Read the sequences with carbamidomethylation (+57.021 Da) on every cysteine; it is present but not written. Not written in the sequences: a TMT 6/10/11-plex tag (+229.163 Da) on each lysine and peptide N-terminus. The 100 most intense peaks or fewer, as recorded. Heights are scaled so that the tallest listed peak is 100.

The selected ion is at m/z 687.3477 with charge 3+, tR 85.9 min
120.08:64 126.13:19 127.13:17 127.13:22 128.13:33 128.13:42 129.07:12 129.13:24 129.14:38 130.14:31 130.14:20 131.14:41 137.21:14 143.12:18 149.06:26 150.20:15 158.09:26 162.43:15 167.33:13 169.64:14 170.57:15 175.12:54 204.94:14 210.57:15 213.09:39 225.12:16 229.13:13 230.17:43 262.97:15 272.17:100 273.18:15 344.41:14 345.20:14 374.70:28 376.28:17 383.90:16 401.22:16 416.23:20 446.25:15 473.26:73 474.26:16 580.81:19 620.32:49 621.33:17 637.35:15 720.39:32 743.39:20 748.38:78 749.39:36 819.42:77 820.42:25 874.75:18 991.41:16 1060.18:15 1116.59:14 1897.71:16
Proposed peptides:
1. DAGFQALEEQNQVEPR (confidence 0.99)
Modifications: only the fixed ones
Elemental formula: C85[13C]4H139N24[15N]O31
Calculated mass: 2059.0173 Da
Precursor mass error: +1.9 ppm
Intensity explained: 69%
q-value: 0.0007
Source protein: Golgi integral membrane protein 4 (Golim4, Q8BXA1)
Protein positions: 277-292
Protein's organism: Mus musculus
Observed mass: 2059.021 Da
Residues whose order the peaks leave open: L7-V13
Peak identities: 120.08 is F immonium | 126.13 is reporter | 127.13 is reporter | 127.13 is reporter | 128.13 is reporter | 128.13 is reporter | 129.07 is int(AG) | 129.13 is reporter | 129.14 is reporter | 130.14 is reporter | 130.14 is reporter | 131.14 is reporter | 158.09 is y1-NH3 | 175.12 is y1 | 230.17 is tag ion | 272.17 is y2 | 273.18 is y2 isotope | 345.20 is b1 | 401.22 is y3 | 416.23 is b2 | 473.26 is b3 | 474.26 is b3 isotope | 620.32 is b4 | 621.33 is b4 isotope | 720.39 is a5 | 748.38 is b5 | 749.39 is b5 isotope | 819.42 is b6 | 820.42 is b6 isotope

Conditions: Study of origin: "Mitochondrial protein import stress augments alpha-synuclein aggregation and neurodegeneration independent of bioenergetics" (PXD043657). The sample was sourced from Mus musculus. Sample conditions: material: spinal cord, Triton X-100 insoluble fraction; extract: 0.5% Triton X-100 insoluble fraction. The digestion used trypsin. Measurements were performed with Orbitrap Fusion Lumos as the instrument.